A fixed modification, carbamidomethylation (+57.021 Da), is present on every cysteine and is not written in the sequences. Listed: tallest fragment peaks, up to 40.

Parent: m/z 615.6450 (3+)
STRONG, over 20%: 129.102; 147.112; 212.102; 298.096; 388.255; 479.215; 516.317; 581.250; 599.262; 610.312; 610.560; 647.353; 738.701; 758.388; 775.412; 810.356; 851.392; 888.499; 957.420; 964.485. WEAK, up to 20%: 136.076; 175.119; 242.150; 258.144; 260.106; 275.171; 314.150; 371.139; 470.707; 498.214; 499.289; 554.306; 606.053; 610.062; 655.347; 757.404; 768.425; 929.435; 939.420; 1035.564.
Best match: CHSLTPNFLQMQLQK
Match confidence: 99%
Intensity explained: 70%
Bonds covered: 11 of 14
Measured neutral mass: 1843.913 Da
Peak identities:
m/z 775.412: y6
m/z 810.356: b7
m/z 599.262: b5
m/z 647.353: y5
m/z 758.388: y6-NH3
m/z 957.420: b8
m/z 581.250: b5-H2O
m/z 888.499: y7
m/z 129.102: y1-H2O
m/z 298.096: b2
m/z 212.102: internal PN
m/z 479.215: b8(2+)
m/z 388.255: y3
m/z 147.112: y1
m/z 516.317: y4
m/z 242.150: internal LQ
m/z 1035.564: y8
m/z 498.214: b4
m/z 275.171: y2
m/z 260.106: internal QM
m/z 258.144: y2-NH3
m/z 499.289: y4-NH3
m/z 939.420: b8-H2O
m/z 470.707: b8-NH3(2+)

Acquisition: The sample was prepared from Homo sapiens. The sample: strain: HEK293T; material: cells. The sample was digested using trypsin. The peptide ions were fragmented by HCD.